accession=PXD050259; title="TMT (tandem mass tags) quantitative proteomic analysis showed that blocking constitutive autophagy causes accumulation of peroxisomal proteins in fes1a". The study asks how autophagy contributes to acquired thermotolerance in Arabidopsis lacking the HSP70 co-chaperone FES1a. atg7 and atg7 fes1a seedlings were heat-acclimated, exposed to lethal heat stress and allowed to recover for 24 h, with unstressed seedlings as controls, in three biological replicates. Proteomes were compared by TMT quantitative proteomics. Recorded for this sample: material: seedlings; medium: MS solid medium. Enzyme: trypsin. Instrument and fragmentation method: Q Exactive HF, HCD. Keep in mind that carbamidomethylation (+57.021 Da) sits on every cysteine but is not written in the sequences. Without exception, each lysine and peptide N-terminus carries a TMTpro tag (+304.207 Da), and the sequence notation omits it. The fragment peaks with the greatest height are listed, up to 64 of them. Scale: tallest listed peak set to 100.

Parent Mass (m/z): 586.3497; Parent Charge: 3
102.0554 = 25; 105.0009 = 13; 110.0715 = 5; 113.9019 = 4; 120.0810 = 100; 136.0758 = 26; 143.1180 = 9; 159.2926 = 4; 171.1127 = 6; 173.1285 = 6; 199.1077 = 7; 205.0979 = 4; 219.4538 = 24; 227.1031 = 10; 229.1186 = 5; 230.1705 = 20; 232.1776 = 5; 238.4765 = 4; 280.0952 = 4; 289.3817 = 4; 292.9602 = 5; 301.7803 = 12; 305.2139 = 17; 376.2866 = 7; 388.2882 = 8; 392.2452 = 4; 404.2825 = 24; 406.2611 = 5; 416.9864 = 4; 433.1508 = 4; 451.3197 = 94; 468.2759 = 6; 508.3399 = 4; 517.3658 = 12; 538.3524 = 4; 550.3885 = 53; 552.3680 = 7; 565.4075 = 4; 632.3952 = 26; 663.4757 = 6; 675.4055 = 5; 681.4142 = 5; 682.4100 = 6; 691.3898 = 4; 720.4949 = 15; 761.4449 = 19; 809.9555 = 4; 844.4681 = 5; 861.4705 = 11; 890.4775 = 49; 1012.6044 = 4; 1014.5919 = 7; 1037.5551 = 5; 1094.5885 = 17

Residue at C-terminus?
Lysine, written K.

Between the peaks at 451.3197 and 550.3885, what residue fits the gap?
The two peaks differ by 99.0688; this matches valine (V), residue mass 99.0684.

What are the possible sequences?
VLDEEFGIVK
Confidence in the match: 0.99

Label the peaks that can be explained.
y1 (451.3197), y2 (550.3885), y3 (663.4757), y4 (720.4949), b1 (404.2825), b2 (517.3658), b3 (632.3952), b4 (761.4449), b5 (890.4775), b6 (1037.5551), b7 (1094.5885), a1 (376.2866), int GI-CO (143.1180), int GI (171.1127), int FG (205.0979), int LD (229.1186), imm. E (102.0554), imm. F (120.0810), intact tag (305.2139)

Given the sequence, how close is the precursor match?
Compared with the calculated m/z (586.3495), the error amounts to +0.3 ppm.